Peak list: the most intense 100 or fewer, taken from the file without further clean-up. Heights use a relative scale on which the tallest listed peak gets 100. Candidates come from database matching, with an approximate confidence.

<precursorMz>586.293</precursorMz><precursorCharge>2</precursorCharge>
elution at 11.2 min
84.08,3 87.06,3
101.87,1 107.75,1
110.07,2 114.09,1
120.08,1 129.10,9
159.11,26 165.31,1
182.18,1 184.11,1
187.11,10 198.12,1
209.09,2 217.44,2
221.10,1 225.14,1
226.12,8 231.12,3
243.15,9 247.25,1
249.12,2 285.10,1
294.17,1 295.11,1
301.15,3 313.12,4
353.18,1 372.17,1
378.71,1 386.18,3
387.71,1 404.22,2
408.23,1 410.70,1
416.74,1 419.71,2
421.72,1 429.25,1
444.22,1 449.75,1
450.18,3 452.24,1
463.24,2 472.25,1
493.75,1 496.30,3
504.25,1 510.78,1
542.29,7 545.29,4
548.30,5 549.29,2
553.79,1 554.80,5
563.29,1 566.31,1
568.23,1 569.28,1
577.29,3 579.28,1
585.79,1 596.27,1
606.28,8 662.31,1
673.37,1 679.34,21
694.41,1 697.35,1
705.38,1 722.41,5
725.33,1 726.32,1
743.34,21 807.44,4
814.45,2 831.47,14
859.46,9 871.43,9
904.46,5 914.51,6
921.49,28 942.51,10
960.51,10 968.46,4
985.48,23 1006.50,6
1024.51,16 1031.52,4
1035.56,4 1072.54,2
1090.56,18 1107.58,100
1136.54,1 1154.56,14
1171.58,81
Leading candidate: SVNKHRHM(ox)F
Reliability: firm
Formula: C50H78N18O13S; Monoisotopic mass: 1170.5716 Da; Bond coverage: 7 of 8; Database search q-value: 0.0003; Protein: Phospholipase ABHD3 (ABHD3, Q8WU67); Species: Homo sapiens; Order taken from the database: S1-V2
Assigned peaks: y2 at 313.12, y3 at 450.18, y4 at 606.28, y5 at 743.34, y5^2 at 372.17, y6 at 871.43, y7 at 985.48, b2 at 187.11, b3 at 301.15, b4 at 429.25, b5 at 566.31, b6 at 722.41, b7 at 859.46, b8 at 1006.50, y2-CH4SO at 249.12, y2-H2O at 295.11, y3-CH4SO at 386.18, y4-CH4SO at 542.29, y5-CH4SO at 679.34, y5-NH3 at 726.32, y6-CH4SO at 807.44, y7-CH4SO at 921.49, y7-NH3 at 968.46, b5-H2O at 548.30, b6-NH3 at 705.38, b7-NH3^2 at 421.72, b8-CH4SO at 942.51, a2 at 159.11, a6 at 694.41, a7 at 831.47, parent-H2O^2 at 577.29, parent at 1171.58, immonium K-NH3 at 84.08, immonium N at 87.06, immonium H at 110.07, immonium F at 120.08

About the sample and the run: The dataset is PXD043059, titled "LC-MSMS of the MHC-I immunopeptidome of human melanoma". The sample derives from Homo sapiens. Conditions of this sample: extract: MHC class I immunoprecipitated peptides. Proteolytic digestion was not part of the sample preparation. Spectra were acquired on orbitrap.